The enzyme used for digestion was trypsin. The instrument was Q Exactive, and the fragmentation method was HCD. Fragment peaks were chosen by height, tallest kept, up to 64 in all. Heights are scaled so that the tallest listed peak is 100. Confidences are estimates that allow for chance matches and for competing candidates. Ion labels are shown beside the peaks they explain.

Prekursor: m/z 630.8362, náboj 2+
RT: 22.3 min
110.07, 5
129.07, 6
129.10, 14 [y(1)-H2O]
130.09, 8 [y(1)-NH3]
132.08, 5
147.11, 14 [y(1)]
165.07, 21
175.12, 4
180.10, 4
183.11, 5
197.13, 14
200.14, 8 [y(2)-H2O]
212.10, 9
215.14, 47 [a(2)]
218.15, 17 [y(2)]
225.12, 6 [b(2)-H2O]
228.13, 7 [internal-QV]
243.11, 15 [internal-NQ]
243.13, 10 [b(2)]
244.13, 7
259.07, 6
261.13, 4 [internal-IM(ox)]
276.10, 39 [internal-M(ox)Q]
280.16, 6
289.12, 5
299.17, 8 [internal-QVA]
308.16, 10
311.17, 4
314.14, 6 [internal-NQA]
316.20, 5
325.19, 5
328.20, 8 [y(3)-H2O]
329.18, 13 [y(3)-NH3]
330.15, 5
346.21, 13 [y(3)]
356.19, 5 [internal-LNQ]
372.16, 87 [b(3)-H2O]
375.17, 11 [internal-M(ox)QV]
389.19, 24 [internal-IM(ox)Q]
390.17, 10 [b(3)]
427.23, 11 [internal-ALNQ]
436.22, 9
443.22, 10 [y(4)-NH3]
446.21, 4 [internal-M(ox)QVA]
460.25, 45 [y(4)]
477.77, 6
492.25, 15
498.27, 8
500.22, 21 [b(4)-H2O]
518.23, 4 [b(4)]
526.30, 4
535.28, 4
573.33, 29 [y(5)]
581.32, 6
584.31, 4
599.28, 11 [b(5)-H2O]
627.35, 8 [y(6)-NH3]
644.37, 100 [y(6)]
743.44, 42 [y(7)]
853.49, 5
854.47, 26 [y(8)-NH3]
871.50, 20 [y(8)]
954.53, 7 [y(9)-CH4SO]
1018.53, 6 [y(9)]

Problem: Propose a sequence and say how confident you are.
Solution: EIM(ox)QVALNQAK
Chance of being right: 99%

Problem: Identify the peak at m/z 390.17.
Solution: The annotation at m/z 390.17 is b(3), which stands for the first 3 residues (EIM), charge 1+.

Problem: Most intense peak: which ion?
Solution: The ion observed at m/z 644.37 is y(6). It represents the last 6 residues (ALNQAK), charge 1+.

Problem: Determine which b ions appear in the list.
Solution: b2, b3 and b4.

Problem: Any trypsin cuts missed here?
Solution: Zero missed sites.